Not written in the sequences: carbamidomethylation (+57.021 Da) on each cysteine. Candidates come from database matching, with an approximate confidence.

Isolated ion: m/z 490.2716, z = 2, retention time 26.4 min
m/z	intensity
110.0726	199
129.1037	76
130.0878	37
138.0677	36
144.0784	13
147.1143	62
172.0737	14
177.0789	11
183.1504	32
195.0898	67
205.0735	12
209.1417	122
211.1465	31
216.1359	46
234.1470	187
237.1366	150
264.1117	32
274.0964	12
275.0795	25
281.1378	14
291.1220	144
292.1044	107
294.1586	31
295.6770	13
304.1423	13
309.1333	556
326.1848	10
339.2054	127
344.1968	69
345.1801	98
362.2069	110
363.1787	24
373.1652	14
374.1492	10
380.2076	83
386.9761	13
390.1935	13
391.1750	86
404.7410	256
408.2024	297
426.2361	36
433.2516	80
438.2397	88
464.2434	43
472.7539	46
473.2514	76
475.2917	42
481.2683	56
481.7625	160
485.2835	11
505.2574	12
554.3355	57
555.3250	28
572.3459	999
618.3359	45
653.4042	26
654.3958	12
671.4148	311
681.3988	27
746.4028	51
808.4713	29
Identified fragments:
- y1 +K, 147.1143
- y2 +S, 234.1470
- y3 +Q, 362.2069
- y4 +I, 475.2917
- y5 +P, 572.3459
- y6 +V, 671.4148
- y7 +H, 808.4713
- y7^2, 404.7410
- y8^2 +G, 433.2516
- b2 +NG, 172.0737
- b3 +H, 309.1333
- b4 +V, 408.2024
- b5 +P, 505.2574
- b6 +I, 618.3359
- b7 +Q, 746.4028
- y1-H2O, 129.1037
- y1-NH3, 130.0878
- y2-H2O, 216.1359
- y3-H2O, 344.1968
- y3-NH3, 345.1801
- y5-H2O, 554.3355
- y6-H2O, 653.4042
- b3-H2O, 291.1220
- b3-NH3, 292.1044
- b4-H2O, 390.1935
- b4-NH3, 391.1750
- a2, 144.0784
- a3, 281.1378
- a4, 380.2076
- precursor-H2O^2, 481.2683
- precursor-NH3^2, 481.7625
- int PI-CO, 183.1504
- int GH, 195.0898
- int HV-CO, 209.1417
- int PI, 211.1465
- int HV, 237.1366
- int GHV, 294.1586
- int PIQ, 339.2054
- int PIQS, 426.2361
- H immonium, 110.0726
Leading candidate: NGHVPIQSK, firm
Calculated monoisotopic mass: 978.5247 Da
Mass error: +4.0 ppm
Intensity explained: 90%
Bonds covered: 8 of 8
From protein: Fc receptor-like protein 2 (FCRL2, Q96LA5)
Residues: 279-287
Taxon: Homo sapiens
Observed mass: 978.529 Da

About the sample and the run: Species sampled: Homo sapiens. Which fragmentation method? HCD.